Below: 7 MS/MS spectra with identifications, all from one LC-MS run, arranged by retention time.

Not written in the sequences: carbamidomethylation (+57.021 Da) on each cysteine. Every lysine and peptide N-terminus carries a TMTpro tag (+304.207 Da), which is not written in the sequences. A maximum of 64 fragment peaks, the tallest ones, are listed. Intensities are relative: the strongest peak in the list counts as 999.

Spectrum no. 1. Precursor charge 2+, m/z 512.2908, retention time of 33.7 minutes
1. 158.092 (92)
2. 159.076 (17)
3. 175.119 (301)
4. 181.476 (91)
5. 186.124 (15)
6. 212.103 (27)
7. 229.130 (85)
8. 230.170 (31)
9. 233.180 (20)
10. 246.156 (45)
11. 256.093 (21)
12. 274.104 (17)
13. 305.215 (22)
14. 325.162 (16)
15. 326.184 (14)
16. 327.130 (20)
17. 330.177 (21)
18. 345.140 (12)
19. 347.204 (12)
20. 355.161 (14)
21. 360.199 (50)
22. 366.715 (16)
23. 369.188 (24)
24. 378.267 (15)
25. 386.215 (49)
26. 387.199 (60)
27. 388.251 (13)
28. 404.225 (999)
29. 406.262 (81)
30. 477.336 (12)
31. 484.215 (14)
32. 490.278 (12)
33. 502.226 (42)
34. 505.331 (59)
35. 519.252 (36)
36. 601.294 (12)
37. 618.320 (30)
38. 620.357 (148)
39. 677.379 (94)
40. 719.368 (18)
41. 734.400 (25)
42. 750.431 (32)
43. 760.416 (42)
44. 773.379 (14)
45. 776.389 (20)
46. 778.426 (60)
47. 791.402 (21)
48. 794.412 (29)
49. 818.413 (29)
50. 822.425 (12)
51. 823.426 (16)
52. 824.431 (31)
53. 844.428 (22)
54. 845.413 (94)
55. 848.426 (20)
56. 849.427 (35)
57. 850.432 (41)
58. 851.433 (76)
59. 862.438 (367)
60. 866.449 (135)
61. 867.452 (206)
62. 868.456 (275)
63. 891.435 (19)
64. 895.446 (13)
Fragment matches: 175.119 -> y1, 246.156 -> y2, 347.204 -> y3, 404.225 -> y4, 519.252 -> y5, 618.320 -> y6, 406.262 -> b1, 505.331 -> b2, 620.357 -> b3, 677.379 -> b4, 778.426 -> b5, 158.092 -> y1-NH3, 229.130 -> y2-NH3, 330.177 -> y3-NH3, 386.215 -> y4-H2O, 387.199 -> y4-NH3, 502.226 -> y5-NH3, 601.294 -> y6-NH3, 760.416 -> b5-H2O, 378.267 -> a1, 477.336 -> a2, 750.431 -> a5, 159.076 -> int GT, 256.093 -> int DGT-H2O, 274.104 -> int DGT, 345.140 -> int DGTA, 305.215 -> tag ion
Ranking:
1. TVDGTAR - 0.99

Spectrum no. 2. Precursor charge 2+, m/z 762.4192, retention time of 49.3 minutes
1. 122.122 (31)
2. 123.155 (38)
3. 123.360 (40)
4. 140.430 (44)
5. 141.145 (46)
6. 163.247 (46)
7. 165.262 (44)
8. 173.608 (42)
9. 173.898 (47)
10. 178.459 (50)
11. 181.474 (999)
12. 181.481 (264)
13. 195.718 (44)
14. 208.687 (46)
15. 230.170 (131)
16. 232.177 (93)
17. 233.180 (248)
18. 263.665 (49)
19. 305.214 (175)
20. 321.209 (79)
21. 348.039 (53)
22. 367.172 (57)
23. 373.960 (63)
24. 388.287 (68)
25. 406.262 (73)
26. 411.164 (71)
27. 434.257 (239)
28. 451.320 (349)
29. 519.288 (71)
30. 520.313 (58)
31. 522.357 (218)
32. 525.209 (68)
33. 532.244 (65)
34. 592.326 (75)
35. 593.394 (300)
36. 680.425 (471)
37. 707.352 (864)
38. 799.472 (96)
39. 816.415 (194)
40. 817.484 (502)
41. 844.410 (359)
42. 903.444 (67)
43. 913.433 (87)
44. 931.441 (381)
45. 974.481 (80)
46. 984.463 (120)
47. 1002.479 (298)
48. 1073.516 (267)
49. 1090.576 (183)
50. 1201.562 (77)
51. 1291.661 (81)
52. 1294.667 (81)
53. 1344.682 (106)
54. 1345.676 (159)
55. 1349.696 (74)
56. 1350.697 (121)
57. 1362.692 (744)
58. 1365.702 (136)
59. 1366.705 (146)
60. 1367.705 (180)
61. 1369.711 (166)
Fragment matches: 451.320 -> y1, 522.357 -> y2, 593.394 -> y3, 680.425 -> y4, 817.484 -> y5, 1090.576 -> y8, 434.257 -> b1, 592.326 -> b3, 707.352 -> b4, 844.410 -> b5, 931.441 -> b6, 1002.479 -> b7, 1073.516 -> b8, 799.472 -> y5-H2O, 913.433 -> b6-H2O, 984.463 -> b7-H2O, 406.262 -> a1, 816.415 -> a5, 903.444 -> a6, 974.481 -> a7, 367.172 -> int HSAA, 411.164 -> int GTDH, 305.214 -> tag ion
Ranking:
1. EGTDHSAAK - 0.99

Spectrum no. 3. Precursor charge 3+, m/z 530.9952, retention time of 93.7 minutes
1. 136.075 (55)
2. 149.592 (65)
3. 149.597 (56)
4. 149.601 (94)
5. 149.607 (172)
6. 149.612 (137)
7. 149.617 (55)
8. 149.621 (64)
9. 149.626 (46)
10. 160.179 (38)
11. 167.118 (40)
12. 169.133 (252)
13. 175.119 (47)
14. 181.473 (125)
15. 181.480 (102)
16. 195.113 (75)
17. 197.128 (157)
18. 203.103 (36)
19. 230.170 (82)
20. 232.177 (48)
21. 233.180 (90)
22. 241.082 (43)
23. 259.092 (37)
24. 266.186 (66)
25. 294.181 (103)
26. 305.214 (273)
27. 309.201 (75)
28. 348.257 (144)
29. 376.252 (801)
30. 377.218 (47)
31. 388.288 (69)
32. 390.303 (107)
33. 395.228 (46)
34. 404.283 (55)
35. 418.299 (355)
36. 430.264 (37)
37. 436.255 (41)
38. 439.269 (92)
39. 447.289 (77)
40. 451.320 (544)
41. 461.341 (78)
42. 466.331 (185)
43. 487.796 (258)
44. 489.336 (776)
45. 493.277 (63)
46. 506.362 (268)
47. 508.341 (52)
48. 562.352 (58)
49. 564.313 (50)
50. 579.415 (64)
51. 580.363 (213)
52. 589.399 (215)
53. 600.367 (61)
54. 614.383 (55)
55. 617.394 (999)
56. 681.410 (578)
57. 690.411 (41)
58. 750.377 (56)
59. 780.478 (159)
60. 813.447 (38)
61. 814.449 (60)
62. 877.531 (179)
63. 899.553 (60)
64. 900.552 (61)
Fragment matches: 451.320 -> y1, 580.363 -> y2, 681.410 -> y3, 780.478 -> y4, 877.531 -> y5, 439.269 -> y5^2, 487.796 -> y6^2, 376.252 -> b1, 489.336 -> b2, 617.394 -> b3, 562.352 -> y2-H2O, 430.264 -> y5-H2O^2, 600.367 -> b3-NH3, 348.257 -> a1, 461.341 -> a2, 589.399 -> a3, 167.118 -> int PP-CO, 169.133 -> int PV-CO, 195.113 -> int PP, 197.128 -> int PV, 294.181 -> int PPV, 395.228 -> int PPVT, 436.255 -> int LQPP, 305.214 -> tag ion
Ranking:
1. ALQPPVTEK - 0.99

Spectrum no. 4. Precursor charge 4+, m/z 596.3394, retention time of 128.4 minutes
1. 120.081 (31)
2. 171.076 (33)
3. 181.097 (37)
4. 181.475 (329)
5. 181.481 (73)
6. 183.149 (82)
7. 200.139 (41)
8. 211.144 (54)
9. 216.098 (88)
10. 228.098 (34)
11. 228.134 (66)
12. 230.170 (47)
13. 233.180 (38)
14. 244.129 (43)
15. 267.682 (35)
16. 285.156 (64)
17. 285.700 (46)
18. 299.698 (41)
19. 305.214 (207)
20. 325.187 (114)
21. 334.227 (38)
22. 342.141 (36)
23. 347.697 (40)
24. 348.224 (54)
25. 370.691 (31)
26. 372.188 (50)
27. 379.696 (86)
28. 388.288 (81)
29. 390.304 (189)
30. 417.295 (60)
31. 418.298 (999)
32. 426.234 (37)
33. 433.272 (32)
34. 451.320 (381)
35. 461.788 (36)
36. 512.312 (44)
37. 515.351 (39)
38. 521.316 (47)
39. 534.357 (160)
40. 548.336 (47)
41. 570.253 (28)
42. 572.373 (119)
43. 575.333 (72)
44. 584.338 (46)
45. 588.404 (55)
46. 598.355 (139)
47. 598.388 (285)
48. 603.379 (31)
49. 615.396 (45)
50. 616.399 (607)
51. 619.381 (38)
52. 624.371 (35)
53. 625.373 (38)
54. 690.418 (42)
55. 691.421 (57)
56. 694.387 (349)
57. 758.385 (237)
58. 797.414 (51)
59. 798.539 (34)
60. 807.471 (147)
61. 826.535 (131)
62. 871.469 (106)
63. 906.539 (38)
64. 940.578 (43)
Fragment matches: 451.320 -> y1, 598.355 -> y2, 758.385 -> y3, 379.696 -> y3^2, 871.469 -> y4, 418.298 -> b1, 515.351 -> b2, 616.399 -> b3, 826.535 -> b5, 940.578 -> b6, 534.357 -> y2-CH4SO, 694.387 -> y3-CH4SO, 347.697 -> y3-CH4SO^2, 807.471 -> y4-CH4SO, 906.539 -> y5-CH4SO, 598.388 -> b3-H2O, 390.304 -> a1, 588.404 -> a3, 798.539 -> a5, 183.149 -> int PL-CO, 200.139 -> int LN-CO, 211.144 -> int PL, 216.098 -> int NT, 228.134 -> int LN, 244.129 -> int SGV, 285.156 -> int GVQ, 325.187 -> int PLN, 372.188 -> int SGVQ, 426.234 -> int TPLN, 305.214 -> tag ion
Ranking:
1. IPTPLNTSGVQVICM(ox)K - 0.99

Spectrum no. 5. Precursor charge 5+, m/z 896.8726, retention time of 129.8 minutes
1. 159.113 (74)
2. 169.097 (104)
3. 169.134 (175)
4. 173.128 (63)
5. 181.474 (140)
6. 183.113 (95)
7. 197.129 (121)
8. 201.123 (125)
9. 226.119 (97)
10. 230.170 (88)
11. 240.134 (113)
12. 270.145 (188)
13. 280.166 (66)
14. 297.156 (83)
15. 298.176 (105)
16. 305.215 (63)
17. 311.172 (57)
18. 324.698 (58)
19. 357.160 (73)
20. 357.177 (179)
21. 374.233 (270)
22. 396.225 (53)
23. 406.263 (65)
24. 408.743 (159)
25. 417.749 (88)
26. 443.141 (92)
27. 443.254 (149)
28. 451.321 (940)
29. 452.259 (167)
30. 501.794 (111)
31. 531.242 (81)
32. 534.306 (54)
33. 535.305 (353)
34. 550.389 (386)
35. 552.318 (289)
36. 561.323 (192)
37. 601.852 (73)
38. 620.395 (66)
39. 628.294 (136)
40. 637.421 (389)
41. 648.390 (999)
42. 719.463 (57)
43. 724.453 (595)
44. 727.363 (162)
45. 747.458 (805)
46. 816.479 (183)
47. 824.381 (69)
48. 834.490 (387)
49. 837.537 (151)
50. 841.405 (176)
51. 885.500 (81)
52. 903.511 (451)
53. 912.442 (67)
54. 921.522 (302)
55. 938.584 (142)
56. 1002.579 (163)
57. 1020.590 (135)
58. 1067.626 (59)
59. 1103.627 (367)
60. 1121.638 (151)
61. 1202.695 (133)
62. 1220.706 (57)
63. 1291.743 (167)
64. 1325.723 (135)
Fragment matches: 451.321 -> y1, 550.389 -> y2, 637.421 -> y3, 724.453 -> y4, 837.537 -> y5, 938.584 -> y6, 1067.626 -> y7, 1325.723 -> y10, 406.263 -> b1, 535.305 -> b2, 648.390 -> b3, 747.458 -> b4, 834.490 -> b5, 921.522 -> b6, 1020.590 -> b7, 1121.638 -> b8, 1220.706 -> b9, 1291.743 -> b10, 816.479 -> b5-H2O, 903.511 -> b6-H2O, 1002.579 -> b7-H2O, 1103.627 -> b8-H2O, 1202.695 -> b9-H2O, 620.395 -> a3, 719.463 -> a4, 169.097 -> int AP, 169.134 -> int PV-CO, 173.128 -> int VT-CO, 183.113 -> int VT-H2O, 197.129 -> int PV, 201.123 -> int VT, 226.119 -> int AGP, 240.134 -> int PAA, 280.166 -> int PVT-H2O, 297.156 -> int AGPA, 298.176 -> int PVT, 311.172 -> int VNP, 357.160 -> int PVC, 396.225 -> int PAAVG, 628.294 -> int PVTSEN, 305.215 -> tag ion
Ranking:
1. TELVSSVTVAPVTSENVNPVCSGGAGPAAVGNSETLSSVK - 0.90

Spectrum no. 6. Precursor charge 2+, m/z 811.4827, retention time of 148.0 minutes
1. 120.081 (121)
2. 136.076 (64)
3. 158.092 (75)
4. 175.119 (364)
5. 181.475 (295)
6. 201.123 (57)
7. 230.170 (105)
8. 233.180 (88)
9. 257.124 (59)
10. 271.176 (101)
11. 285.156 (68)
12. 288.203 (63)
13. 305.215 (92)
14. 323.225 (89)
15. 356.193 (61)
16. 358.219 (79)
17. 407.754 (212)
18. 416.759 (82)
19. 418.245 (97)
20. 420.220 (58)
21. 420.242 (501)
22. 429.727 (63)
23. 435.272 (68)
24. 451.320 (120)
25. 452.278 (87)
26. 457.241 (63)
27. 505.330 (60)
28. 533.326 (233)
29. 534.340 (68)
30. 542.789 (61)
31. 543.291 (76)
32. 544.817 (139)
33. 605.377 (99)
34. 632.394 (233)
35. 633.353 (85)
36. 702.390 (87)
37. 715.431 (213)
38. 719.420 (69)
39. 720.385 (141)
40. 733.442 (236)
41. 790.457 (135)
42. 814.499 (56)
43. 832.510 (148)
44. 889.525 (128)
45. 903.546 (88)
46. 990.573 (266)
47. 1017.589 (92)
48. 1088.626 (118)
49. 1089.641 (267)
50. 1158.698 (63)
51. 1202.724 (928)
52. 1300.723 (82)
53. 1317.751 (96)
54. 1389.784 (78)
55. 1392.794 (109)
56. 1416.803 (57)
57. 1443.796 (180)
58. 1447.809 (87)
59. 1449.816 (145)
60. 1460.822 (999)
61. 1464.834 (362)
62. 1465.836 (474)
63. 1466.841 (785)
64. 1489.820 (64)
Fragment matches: 175.119 -> y1, 288.203 -> y2, 435.272 -> y3, 534.340 -> y4, 605.377 -> y5, 719.420 -> y6, 790.457 -> y7, 889.525 -> y8, 990.573 -> y9, 1089.641 -> y10, 1202.724 -> y11, 420.242 -> b1, 533.326 -> b2, 632.394 -> b3, 733.442 -> b4, 832.510 -> b5, 903.546 -> b6, 1017.589 -> b7, 1088.626 -> b8, 158.092 -> y1-NH3, 271.176 -> y2-NH3, 418.245 -> y3-NH3, 702.390 -> y6-NH3, 715.431 -> b4-H2O, 814.499 -> b5-H2O, 505.330 -> a2, 201.123 -> int VT, 257.124 -> int ANA, 285.156 -> int VAN, 356.193 -> int VANA, 120.081 -> immonium F, 305.215 -> tag ion
Ranking:
1. DIVTVANAVFLR - 0.99

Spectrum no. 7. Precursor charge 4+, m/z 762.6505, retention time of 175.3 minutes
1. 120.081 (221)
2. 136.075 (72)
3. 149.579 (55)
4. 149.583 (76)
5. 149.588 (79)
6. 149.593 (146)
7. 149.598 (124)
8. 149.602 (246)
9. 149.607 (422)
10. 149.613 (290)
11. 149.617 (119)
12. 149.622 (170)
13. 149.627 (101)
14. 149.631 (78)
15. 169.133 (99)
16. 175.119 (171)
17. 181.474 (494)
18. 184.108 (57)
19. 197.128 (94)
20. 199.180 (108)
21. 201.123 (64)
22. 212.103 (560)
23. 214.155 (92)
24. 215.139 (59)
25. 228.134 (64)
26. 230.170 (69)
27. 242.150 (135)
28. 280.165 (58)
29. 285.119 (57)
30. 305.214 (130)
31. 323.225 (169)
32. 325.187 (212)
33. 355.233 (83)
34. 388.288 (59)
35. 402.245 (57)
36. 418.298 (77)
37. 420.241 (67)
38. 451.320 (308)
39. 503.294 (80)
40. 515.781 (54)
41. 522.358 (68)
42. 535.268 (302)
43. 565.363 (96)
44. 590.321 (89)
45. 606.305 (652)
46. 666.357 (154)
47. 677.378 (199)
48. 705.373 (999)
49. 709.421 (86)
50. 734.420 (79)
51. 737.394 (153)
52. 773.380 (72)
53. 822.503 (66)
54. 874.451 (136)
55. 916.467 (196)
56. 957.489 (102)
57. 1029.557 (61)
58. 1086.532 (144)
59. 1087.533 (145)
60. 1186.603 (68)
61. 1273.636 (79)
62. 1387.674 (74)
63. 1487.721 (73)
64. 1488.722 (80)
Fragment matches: 175.119 -> y1, 402.245 -> y3, 503.294 -> y4, 666.357 -> y5, 737.394 -> y6, 874.451 -> y7, 420.241 -> b1, 535.268 -> b2, 606.305 -> b3, 705.373 -> b4, 916.467 -> b6, 1029.557 -> b7, 957.489 -> y8-CH4SO, 1086.532 -> y9-CH4SO, 1487.721 -> y13-CH4SO, 677.378 -> a4, 325.187 -> int PNL, 355.233 -> int LIQ, 136.075 -> immonium Y, 305.214 -> tag ion, 1087.533 -> y9-CH4SO 13C, 1488.722 -> y13-CH4SO 13C
Ranking:
1. DDAVPNLIQLITNSVEM(ox)HAYTVQR - 0.99

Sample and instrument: Species listed for the study: Homo sapiens and Mus musculus. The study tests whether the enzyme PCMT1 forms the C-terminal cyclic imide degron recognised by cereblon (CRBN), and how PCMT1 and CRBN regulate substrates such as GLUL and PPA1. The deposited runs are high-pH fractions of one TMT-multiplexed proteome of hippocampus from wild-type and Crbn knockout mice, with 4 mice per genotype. Urea lysis, reduction and alkylation, methanol-chloroform precipitation, Lys-C/trypsin digestion, TMTpro 16-plex labelling, high-pH reverse-phase fractionation into 20 pooled fractions, LC-MS/MS on an Orbitrap Eclipse. Experimental condition: run type: fraction series; material: hippocampus; tmt channels: wild type and Crbn knockout mice (4 each); fraction: 10. Enzyme: trypsin. Recorded with HCD fragmentation (instrument: Orbitrap Eclipse).